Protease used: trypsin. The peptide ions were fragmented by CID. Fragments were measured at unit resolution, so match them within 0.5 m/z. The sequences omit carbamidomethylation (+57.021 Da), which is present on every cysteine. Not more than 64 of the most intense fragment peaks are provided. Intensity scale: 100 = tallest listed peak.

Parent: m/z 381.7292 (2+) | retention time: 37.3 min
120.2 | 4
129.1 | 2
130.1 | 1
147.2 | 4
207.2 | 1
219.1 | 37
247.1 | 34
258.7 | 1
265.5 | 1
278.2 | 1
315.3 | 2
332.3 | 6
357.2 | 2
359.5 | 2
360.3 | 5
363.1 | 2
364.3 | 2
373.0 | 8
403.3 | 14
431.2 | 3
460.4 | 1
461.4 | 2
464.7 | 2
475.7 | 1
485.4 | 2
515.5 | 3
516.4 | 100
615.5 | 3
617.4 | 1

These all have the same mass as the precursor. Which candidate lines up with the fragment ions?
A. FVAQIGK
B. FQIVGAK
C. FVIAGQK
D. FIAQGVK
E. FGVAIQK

C = FVIAGQK. Matched b and y ion counts: 5 for A, 2 for B, 9 for C, 5 for D and 2 for E.

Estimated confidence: very strong
Labelled peaks: y5 at 516.4, a2 at 219.1, b2 at 247.1, y4 at 403.3, p-H2O^2+ at 373.0, b3 at 360.3, y1 at 147.2, y6 at 615.5, b4 at 431.2